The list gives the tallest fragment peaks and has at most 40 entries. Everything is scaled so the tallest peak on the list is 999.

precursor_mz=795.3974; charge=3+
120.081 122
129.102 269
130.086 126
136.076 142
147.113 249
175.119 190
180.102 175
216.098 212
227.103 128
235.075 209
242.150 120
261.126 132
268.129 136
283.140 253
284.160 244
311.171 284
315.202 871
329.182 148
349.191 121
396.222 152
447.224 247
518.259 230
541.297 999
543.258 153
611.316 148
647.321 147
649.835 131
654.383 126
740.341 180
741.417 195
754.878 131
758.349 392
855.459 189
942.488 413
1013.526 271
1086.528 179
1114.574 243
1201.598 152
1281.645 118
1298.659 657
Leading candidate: LSQPGQLM[Oxidation]SQPSTASNSLPEPAK (0.98)
Mods: oxidation on M8
Calculated mass: 2383.1689 Da
Precursor mass error: +0.6 ppm
Explained intensity: 74%
Protein match: Inhibitor of nuclear factor kappa-B kinase subunit beta (IKBKB, O14920)
Protein positions: 681-703
Organism: Homo sapiens
Precursor neutral mass: 2383.170 Da
Order not fixed by the main ion series: L1-Q3, P4-Q6, L7-Q10, P19-E20, P21-A22
Explained peaks:
120.081 122 ?
129.102 269 y1-H2O
130.086 126 y1-NH3
136.076 142 ?
147.113 249 y1
175.119 190 ?
180.102 175 ?
216.098 212 SQ internal
227.103 128 PE internal
235.075 209 M[Oxidation]S internal
242.150 120 QL internal
261.126 132 LM[Oxidation] internal
268.129 136 ?
283.140 253 QPG internal
284.160 244 ?
311.171 284 b3-H2O
315.202 871 y3
329.182 148 b3
349.191 121 ?
396.222 152 PGQL internal
447.224 247 ?
518.259 230 ?
541.297 999 y5
543.258 153 PGQLM[Oxidation] internal
611.316 148 b6
647.321 147 ?
649.835 131 y13 2+
654.383 126 y6
740.341 180 ?
741.417 195 y7
754.878 131 ?
758.349 392 ?
855.459 189 y8
942.488 413 y9
1013.526 271 y10
1086.528 179 b10
1114.574 243 y11
1201.598 152 y12
1281.645 118 y13-NH3
1298.659 657 y13

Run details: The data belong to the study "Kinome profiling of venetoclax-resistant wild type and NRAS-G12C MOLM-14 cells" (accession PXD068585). The sample is from Homo sapiens. The study asks how acute myeloid leukemia cells become resistant to venetoclax and gilteritinib, with RAS pathway stimulation as the suspected cause. Kinome profiling by multiplexed kinase inhibitor bead enrichment compared MOLM-14 cells with wild type or G12C-mutant NRAS, either treatment-naive or venetoclax resistant. Experimental condition: strain: MOLM-14; material: cells; genotype: NRAS G12C; extract: multiplexed kinase inhibitor bead enrichment. For digestion, trypsin was used. Mass spectrometer Q Exactive HF, fragmentation HCD.